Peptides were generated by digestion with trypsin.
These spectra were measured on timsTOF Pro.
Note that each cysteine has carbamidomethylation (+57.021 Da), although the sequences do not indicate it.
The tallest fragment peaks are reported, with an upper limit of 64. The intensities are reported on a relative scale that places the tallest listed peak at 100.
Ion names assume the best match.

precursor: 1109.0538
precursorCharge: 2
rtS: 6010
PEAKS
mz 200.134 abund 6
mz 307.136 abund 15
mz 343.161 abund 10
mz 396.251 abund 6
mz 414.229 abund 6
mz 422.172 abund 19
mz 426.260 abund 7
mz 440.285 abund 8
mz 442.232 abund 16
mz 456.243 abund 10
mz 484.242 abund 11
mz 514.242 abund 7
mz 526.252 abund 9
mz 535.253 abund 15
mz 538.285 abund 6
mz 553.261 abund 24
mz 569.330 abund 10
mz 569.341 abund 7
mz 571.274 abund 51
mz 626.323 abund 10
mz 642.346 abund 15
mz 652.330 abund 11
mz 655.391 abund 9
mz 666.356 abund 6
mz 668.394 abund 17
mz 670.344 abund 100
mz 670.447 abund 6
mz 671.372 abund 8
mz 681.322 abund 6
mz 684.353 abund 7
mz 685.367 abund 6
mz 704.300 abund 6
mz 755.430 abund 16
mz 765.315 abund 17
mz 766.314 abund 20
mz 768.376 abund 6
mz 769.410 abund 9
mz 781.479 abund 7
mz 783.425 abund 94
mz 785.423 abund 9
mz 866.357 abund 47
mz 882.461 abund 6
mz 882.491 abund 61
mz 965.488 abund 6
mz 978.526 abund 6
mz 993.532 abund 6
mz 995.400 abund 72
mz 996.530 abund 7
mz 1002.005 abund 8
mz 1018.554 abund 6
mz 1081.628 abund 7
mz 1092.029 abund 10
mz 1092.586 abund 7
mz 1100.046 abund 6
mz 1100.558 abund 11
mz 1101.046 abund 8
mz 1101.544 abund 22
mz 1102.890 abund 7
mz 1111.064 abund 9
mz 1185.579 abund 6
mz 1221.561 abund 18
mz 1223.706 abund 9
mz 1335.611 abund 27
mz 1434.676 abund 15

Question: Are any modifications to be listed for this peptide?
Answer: No modifications to list.

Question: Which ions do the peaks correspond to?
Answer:
422.17 y3 +DCK
535.25 y4 +L
765.32 y6 +DD
866.36 y7 +T
995.40 y8 +E
1221.56 y10 +LL
1335.61 y11 +N
1434.68 y12 +V
1002.01 y18^2
442.23 b5
571.27 b6 +E
670.34 b7 +V
783.43 b8 +L
882.49 b9 +V
996.53 b10 +N
553.26 b6-H2O
652.33 b7-H2O
978.53 b10-H2O
1092.59 b11-NH3
642.35 a7
755.43 a8
1100.05 p-H2O^2
1100.56 p-NH3^2
440.29 int(LVNL)

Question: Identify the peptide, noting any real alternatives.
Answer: DVGGLEVLVNLLETDDLDCK (99%)

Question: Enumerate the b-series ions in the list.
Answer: b5, b6, b7, b8, b9 and b10.

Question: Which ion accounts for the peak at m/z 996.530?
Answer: m/z 996.530 represents b10, namely the first 10 residues (DVGGLEVLVN), charge 1+.

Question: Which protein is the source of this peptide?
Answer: Armadillo repeat-containing protein 4 (OKA104_LOCUS351, A0A818G191, Adineta steineri), residues 142 to 161; it is shared, with other genes numbering 4.